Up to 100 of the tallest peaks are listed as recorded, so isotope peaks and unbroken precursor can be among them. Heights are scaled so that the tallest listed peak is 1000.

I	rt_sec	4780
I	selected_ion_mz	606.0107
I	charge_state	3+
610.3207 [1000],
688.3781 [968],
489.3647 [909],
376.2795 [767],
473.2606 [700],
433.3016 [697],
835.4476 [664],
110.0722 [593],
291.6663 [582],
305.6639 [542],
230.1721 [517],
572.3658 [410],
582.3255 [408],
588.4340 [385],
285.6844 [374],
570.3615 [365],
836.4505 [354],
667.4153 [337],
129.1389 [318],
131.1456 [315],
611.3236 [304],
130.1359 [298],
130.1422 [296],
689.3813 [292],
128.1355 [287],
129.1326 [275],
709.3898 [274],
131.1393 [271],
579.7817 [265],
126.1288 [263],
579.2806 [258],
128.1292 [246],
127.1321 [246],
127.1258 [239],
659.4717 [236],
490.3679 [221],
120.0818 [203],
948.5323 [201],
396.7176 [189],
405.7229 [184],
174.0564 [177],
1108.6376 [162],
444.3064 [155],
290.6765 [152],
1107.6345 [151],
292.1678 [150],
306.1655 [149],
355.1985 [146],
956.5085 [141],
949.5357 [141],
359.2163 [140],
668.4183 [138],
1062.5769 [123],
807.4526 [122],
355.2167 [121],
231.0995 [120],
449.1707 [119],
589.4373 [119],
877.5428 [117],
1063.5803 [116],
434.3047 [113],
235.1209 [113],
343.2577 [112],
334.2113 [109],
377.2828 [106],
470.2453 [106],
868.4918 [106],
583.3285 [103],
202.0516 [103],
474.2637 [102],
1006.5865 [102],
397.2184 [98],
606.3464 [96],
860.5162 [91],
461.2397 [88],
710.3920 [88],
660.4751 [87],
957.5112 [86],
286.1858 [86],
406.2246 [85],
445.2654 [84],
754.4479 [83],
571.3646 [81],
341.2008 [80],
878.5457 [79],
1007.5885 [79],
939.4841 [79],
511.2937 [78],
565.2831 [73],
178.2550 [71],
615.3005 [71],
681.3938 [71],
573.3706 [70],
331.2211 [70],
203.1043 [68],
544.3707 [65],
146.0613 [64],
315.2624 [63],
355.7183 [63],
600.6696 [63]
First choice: (+229.16)-ENHVTEW(+31.99)AVLK(+229.16), 90%
Modifications: a TMT 6/10/11-plex tag on the N-terminus, dioxidation on W7 and a TMT 6/10/11-plex tag on K11
Formula: C76[13C]8H132N18[15N]2O24
Share of listed intensity explained: 61%
Bond coverage: 10 of 10
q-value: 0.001
Protein: Ribonuclease J (rnj, B8FQY7)
Measured neutral mass: 1815.010 Da
Fragment annotation:
b3	610.3207
y2	489.3647
y1	376.2795
b2	473.2606
imm. H	110.0722
b3++	305.6639
tag ion	230.1721
a3	582.3255
y3	588.4340
reporter	129.1389
reporter	131.1456
b3 isotope	611.3236
reporter	130.1359
reporter	130.1422
reporter	128.1355
reporter	129.1326
b4	709.3898
reporter	131.1393
b7++ isotope	579.7817
reporter	126.1288
b7++	579.2806
reporter	128.1292
reporter	127.1321
reporter	127.1258
y4	659.4717
y2 isotope	490.3679
b5-H2O++	396.7176
b5++	405.7229
y7 isotope	1108.6376
y7	1107.6345
b3++ isotope	306.1655
b4++	355.1985
b1	359.2163
internal TE	231.0995
internal TEW(+31.99)	449.1707
y3 isotope	589.4373
y5	877.5428
y1 isotope	377.2828
b6++	470.2453
a3 isotope	583.3285
b2 isotope	474.2637
y6	1006.5865
b5-H2O++ isotope	397.2184
y5-NH3	860.5162
b6-H2O++	461.2397
b4 isotope	710.3920
y4 isotope	660.4751
b5++ isotope	406.2246
a2	445.2654
y5 isotope	878.5457
y6 isotope	1007.5885
b6	939.4841
a4	681.3938
a1	331.2211
internal TE-CO	203.1043

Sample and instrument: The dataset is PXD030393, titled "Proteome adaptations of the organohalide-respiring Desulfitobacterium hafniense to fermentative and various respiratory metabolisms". The origin of the sample is Desulfitobacterium hafniense DCB-2. Sample conditions: strain: DCB-2; material: cells; extract: OFF-Gel peptide fraction; fraction: 05. The proteins underwent trypsin digestion. Fragmentation by HCD; spectra measured on Orbitrap Fusion Lumos.